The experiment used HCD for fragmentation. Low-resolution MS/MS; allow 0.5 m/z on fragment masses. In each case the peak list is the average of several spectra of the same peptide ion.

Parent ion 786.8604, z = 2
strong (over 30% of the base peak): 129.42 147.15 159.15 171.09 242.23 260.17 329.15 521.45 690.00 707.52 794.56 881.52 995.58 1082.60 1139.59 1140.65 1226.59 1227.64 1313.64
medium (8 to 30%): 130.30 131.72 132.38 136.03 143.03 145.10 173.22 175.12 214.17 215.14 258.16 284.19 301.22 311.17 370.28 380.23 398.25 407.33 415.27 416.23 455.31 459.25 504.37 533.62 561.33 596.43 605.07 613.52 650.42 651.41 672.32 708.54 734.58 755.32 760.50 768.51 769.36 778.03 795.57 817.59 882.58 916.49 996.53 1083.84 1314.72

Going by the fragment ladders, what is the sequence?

The precursor m/z of 786.8604 at charge 2+ translates to a neutral mass of 1571.706 Da.

From a start of water plus a proton (19.018), the y ions read from the C-terminal end:
y1 147.15: +128.13 = K/Q
y3 407.33: +260.18 = a gap that fits E + M, or F + L/I, or L/I + M(+15.99), or P + Y (order open)
y4 521.45: +114.12 = N
y5 650.42: +128.97 = E
y6 707.52: +57.10 = G
y7 794.56: +87.04 = S
y8 881.52: +86.96 = S
y9 995.58: +114.06 = N
y10 1082.60: +87.02 = S
y11 1139.59: +56.99 = G
y12 1226.59: +87.00 = S
y13 1313.64: +87.05 = S
Subtract the last y ion from the whole peptide (MH+): 259.07 = a gap that fits C + R, or K/Q + M (order open)

Together the steps give (259.07 Da)SSGSNSSGEN(260.18 Da)(K/Q), with each open stretch written as its mass.

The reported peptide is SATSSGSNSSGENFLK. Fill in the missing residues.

Gap 259.07 -> SAT (259.117)
Gap 260.18 -> FL (260.152)
Calculated mass 1571.706 Da; observed 1571.706 Da.

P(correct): 0.99
Annotated peaks: 147.15 = y(1) | 159.15 = b(2) | 242.23 = b(3)-H2O or y(2)-H2O | 260.17 = b(3) or y(2) | 329.15 = b(4)-H2O | 407.33 = y(3) | 416.23 = b(5)-H2O | 504.37 = y(4)-NH3 | 521.45 = y(4) | 561.33 = b(7)-NH3 or y(11)-H2O++ | 650.42 = y(5) | 707.52 = y(6) | 708.54 = y(6) iso1 | 734.58 = y(15)-H2O++ | 778.03 = parent-H2O++ | 794.56 = y(7) | 795.57 = y(7) iso1 | 881.52 = y(8) | 882.58 = y(8) iso1 | 995.58 = y(9) | 996.53 = y(9) iso1 | 1082.60 = y(10) | 1139.59 = y(11) | 1140.65 = y(11) iso1 | 1226.59 = y(12) | 1227.64 = y(12) iso1 | 1313.64 = y(13) | 1314.72 = y(13) iso1